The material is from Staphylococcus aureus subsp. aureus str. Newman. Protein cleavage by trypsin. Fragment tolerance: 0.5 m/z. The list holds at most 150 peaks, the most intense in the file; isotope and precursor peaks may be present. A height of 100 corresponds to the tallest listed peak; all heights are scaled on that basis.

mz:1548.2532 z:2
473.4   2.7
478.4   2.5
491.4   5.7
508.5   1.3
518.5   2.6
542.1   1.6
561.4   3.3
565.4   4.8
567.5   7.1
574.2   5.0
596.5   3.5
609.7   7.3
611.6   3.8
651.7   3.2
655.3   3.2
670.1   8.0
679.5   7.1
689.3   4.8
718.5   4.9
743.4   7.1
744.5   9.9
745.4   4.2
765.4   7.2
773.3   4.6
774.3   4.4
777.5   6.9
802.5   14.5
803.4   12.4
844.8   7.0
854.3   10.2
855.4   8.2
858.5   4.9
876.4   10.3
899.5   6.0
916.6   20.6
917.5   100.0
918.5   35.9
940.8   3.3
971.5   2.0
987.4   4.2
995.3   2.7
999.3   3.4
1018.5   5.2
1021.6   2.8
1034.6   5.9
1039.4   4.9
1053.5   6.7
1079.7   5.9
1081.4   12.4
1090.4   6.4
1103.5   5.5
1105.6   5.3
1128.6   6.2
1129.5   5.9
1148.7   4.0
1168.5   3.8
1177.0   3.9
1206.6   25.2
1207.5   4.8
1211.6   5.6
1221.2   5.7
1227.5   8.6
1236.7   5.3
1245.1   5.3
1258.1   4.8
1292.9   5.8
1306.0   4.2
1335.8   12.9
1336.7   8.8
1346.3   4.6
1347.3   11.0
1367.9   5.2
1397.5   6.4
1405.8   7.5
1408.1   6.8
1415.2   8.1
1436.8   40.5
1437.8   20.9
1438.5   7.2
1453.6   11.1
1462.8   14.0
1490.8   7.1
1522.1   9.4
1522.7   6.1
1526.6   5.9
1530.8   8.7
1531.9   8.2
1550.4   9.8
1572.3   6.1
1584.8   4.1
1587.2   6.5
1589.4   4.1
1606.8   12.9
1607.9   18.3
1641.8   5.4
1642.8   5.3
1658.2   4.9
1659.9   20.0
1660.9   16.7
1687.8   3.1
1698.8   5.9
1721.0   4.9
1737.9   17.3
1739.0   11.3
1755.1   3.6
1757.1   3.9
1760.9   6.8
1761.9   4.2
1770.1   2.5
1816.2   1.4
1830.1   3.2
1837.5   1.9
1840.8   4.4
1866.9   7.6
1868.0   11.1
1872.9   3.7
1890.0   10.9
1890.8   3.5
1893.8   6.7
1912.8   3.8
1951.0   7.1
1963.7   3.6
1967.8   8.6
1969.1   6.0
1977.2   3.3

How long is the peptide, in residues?
It contains 28 residues.

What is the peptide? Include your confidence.
GK(+8.01)ENAFFDPNTEMGLTETAYQFTAGVLK(+8.01)
Reliability: 0.99

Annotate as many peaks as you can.
917.5 = b(8); 1436.8 = y(13); 918.5 = b(8) 13C; 1206.6 = y(11); 1437.8 = y(13) 13C; 1659.9 = b(15); 1737.9 = y(16); 1660.9 = b(15) 13C; 802.5 = b(7); 1606.8 = y(15); 1335.8 = y(12); 1739.0 = y(16) 13C; 1890.0 = b(17); 1336.7 = y(12) 13C; 1866.9 = y(17); 1951.0 = y(18)-17; 1760.9 = b(16); 1128.6 = b(10); 899.5 = b(8)-18; 1034.6 = y(9); 1221.2 = y(22)(2+); 491.4 = b(5)-17; 1211.6 = b(11)-18; 1641.8 = b(15)-18; 1207.5 = y(11) 13C; 1761.9 = b(16) 13C; 1872.9 = b(17)-17; 596.5 = y(6); 478.4 = y(5)-17

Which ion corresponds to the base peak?
The ion observed at m/z 917.5 is b(8). It represents the first 8 residues (GKENAFFD), charge 1+.

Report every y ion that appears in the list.
y6, y9, y11, y12, y13, y15, y16, y17 and y22.

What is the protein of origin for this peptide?
Glutamine synthetase (glnA, P0A040), residues 255 to 282 (not unique: other genes encoding it, 3).

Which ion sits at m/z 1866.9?
That peak, m/z 1866.9, is y(17): the last 17 residues (EMGLTETAYQFTAGVLK), charge 1+.